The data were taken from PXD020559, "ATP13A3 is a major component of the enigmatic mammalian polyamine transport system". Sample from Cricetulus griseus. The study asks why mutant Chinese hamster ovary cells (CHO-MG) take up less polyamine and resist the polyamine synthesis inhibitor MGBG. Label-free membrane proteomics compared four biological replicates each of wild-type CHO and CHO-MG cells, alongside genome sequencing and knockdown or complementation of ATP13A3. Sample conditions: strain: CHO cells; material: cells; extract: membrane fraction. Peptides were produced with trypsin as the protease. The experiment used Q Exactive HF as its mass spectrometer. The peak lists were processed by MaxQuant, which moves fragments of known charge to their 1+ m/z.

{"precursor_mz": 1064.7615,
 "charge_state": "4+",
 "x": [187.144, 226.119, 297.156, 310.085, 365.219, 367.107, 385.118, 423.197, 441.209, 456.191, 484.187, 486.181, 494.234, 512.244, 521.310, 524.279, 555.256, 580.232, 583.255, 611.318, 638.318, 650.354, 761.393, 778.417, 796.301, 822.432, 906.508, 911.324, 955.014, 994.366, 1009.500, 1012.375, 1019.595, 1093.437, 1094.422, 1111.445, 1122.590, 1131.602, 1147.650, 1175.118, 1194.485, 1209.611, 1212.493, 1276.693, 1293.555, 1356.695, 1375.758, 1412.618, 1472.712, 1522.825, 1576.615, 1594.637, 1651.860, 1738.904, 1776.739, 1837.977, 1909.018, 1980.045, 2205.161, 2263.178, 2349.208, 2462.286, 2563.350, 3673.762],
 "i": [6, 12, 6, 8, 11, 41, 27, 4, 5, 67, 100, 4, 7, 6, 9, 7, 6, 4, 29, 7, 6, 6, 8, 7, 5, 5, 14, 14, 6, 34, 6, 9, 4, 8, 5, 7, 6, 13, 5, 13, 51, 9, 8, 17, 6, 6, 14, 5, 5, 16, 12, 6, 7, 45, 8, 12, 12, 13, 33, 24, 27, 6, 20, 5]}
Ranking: {"C[+39.9949]PSGVVPAC[+57.0215]HNSEDTVTISGPQAAVSEFVEQLKQEGVFAK": "70%"}
Fragment ions: y3 = 365.22 | y5 = 521.31 | y6 = 650.35 | y7 = 778.42 | y8 = 906.51 | y9 = 1019.60 | y10 = 1147.65 | y11 = 1276.69 | y12 = 1375.76 | y13 = 1522.83 | y14 = 1651.86 | y15 = 1738.90 | y16 = 1837.98 | y17 = 1909.02 | y17^2 = 955.01 | y18 = 1980.05 | y20 = 2205.16 | y21^2 = 1131.60 | y22 = 2349.21 | y22^2 = 1175.12 | y23 = 2462.29 | y24 = 2563.35 | y34 = 3673.76 | b4 = 385.12 | b5 = 484.19 | b6 = 583.26 | b15 = 1594.64 | y7-17 = 761.39 | y21-18^2 = 1122.59 | b3-18 = 310.09 | b4-18 = 367.11 | b15-18 = 1576.62 | b17-18 = 1776.74 | a5 = 456.19 | a6 = 555.26 | int. PQ = 226.12 | int. PQA = 297.16 | int. PAC[+57.0215]HN = 580.23